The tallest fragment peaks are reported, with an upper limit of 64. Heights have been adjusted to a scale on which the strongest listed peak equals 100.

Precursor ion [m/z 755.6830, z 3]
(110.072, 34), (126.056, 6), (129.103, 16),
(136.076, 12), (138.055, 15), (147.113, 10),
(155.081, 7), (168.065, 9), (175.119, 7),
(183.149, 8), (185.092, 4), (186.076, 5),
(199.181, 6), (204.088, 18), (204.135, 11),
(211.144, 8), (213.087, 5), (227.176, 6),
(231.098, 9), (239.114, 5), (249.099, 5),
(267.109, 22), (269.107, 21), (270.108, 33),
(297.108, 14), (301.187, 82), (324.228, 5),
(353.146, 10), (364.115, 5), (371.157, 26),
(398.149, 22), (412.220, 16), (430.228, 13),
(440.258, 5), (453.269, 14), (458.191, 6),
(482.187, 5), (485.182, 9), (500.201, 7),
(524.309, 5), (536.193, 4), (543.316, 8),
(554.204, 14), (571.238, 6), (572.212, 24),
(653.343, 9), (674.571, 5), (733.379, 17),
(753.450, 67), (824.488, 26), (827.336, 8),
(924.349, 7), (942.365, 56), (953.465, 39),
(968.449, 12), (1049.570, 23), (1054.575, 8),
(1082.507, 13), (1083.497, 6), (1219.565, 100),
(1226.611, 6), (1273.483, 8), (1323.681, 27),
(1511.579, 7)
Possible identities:
#1 MHESSPSADPGDTEAPLLEPGK 99%
Modified residues: none; Molecular formula: C95H149N25O37S; Calculated monoisotopic mass: 2264.0267 Da; Precursor mass error: +0.2 ppm; Share of listed intensity explained: 65%; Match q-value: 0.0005; Species: Trypanosoma brucei; Precursor neutral mass: 2264.027 Da
Annotated peaks: y1 = 147.113 | y2 = 204.135 | y3 = 301.187 | y4 = 430.228 | y5 = 543.316 | y7 = 753.450 | y8 = 824.488 | y10 = 1054.575 | y13 = 1323.681 | b2 = 269.107 | b3 = 398.149 | b4 = 485.182 | b5 = 572.212 | b8 = 827.336 | b9 = 942.365 | y1-H2O = 129.103 | y4-H2O = 412.220 | y13-H2O++ = 653.343 | b5-H2O = 554.204 | b9-H2O = 924.349 | int. PG = 155.081 | int. PL-CO = 183.149 | int. SP = 185.092 | int. LL-CO = 199.181 | int. PL = 211.144 | int. DP = 213.087 | int. LL = 227.176 | int. TE = 231.098 | int. HE-CO = 239.114 | int. HE-H2O = 249.099 | int. HE = 267.109 | int. DPG = 270.108 | int. PLL = 324.228 | int. PSAD = 371.157 | int. PLLE = 453.269 | int. PGDTE = 500.201 | int. PGDTEA = 571.238 | imm. H = 110.072

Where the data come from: The sample originates from Trypanosoma brucei. Sample details: material: cells; time: bloodstream form. Proteolysis: trypsin. The mass spectrometer used for acquisition was Q Exactive. Charge deconvolution was applied to those fragments whose charge was readable.